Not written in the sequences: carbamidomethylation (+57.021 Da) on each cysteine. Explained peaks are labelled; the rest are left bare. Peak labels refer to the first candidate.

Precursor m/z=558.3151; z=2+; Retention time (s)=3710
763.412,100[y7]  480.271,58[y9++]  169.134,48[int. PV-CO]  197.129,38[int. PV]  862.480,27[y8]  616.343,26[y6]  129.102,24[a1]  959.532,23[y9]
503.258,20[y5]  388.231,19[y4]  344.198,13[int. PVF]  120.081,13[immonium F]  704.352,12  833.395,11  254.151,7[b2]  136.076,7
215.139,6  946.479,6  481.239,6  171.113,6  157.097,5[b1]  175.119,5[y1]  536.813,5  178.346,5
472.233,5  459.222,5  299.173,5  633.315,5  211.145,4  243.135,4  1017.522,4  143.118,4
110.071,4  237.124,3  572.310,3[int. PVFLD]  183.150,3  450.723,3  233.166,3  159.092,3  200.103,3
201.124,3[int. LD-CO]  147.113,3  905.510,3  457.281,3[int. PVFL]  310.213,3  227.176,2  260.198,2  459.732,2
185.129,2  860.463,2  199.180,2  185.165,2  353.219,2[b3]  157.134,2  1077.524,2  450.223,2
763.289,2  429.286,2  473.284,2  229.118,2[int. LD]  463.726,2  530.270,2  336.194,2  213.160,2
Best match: [Carbamyl]-IPVFLDGGVR
Reliability: 0.85
Next best: anything else 0.15
Modified residues: carbamylation on the N-terminus
Elemental formula: C51H82N14O14
Monoisotopic mass: 1114.6135 Da
Precursor error: +1.9 ppm
Matched intensity: 73%
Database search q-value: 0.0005

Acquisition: Organism(s): Arabidopsis thaliana. The sample: material: whole seedlings; time: 11 days old. Enzymatic digestion was performed using trypsin. The mass spectrometer used was Orbitrap Fusion Lumos, with HCD as the fragmentation method.